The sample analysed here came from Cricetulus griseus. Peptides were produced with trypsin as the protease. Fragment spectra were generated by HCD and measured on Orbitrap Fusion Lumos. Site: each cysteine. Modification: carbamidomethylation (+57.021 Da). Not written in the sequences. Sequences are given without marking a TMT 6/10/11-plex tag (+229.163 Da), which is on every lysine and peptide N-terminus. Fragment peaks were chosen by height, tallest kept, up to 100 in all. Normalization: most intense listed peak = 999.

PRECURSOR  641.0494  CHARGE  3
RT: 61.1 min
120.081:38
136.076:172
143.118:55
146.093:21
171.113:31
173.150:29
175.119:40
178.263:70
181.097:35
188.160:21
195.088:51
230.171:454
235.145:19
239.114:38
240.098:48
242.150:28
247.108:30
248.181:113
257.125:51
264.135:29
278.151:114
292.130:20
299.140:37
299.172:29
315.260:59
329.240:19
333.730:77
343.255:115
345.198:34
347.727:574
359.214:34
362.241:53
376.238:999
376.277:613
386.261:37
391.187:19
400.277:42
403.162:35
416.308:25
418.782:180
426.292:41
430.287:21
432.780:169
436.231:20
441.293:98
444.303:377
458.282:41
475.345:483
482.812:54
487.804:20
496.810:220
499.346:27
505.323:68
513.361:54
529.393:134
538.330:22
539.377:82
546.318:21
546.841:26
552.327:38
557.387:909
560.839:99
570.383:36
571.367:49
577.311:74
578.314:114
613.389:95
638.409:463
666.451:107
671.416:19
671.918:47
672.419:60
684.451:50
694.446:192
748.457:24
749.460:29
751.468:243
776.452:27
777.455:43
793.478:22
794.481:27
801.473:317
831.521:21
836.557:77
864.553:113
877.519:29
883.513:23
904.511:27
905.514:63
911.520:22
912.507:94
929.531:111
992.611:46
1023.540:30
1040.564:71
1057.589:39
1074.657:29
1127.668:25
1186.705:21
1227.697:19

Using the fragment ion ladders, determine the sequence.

The precursor appears at m/z 641.0494 with charge 3+; its neutral mass is 1920.126 Da.

y fragments, read from the C-terminus, starting with one water and one proton (19.018):
y1 376.277: +357.259 = K(+229.16)
y2 475.345: +99.068 = V
y3 638.409: +163.064 = Y
y4 801.473: +163.064 = Y
y5 929.531: +128.058 = Q
y6 1057.589: +128.058 = Q
y8 1227.697: +170.108 = a gap (could be A + V, or G + L/I, in either order)
Difference between MH+ and the last y ion: 693.44 = residues not identified by this step

Reading from the N-terminal end, the b series starts at a proton (1.007):
b1 343.255: +342.248 = L/I with the terminal +229.16
b2 444.303: +101.048 = T
b3 557.387: +113.084 = L/I
b4 694.446: +137.059 = H
b5 751.468: +57.022 = G
b6 864.553: +113.085 = L/I
b7 992.611: +128.058 = Q

The peptide LTLHGLQQYYVK is the match, with a theoretical mass of 1920.124 Da. The masses do not tell L from I, so that choice is not read from the ladders.

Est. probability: 99%
Peak assignments: 376.28 -> y1 | 475.35 -> y2 | 638.41 -> y3 | 801.47 -> y4 | 929.53 -> y5 | 1057.59 -> y6 | 1227.70 -> y8 | 343.26 -> b1 | 444.30 -> b2 | 557.39 -> b3 | 694.45 -> b4 | 347.73 -> b4(2+) | 751.47 -> b5 | 376.24 -> b5(2+) | 864.55 -> b6 | 432.78 -> b6(2+) | 992.61 -> b7 | 496.81 -> b7(2+) | 560.84 -> b8(2+) | 912.51 -> y5-NH3 | 1040.56 -> y6-NH3 | 426.29 -> b2-H2O | 539.38 -> b3-H2O | 487.80 -> b7-H2O(2+) | 552.33 -> b8-NH3(2+) | 315.26 -> a1 | 416.31 -> a2 | 529.39 -> a3 | 666.45 -> a4 | 836.56 -> a6 | 143.12 -> int. GL-CO | 171.11 -> int. GL | 195.09 -> int. HG | 242.15 -> int. LQ | 257.13 -> int. QQ | 264.14 -> int. QY-CO | 292.13 -> int. QY | 299.17 -> int. GLQ | 436.23 -> int. HGLQ | 136.08 -> imm(Y) | 230.17 -> whole tag
Another precursor seems to contribute: EVLLFPAMKPEDKK/4 at m/z 641.15, with 458.28 -> b2 | 571.37 -> b3 | 684.45 -> b4 | 831.52 -> b5 | 1074.66 -> y5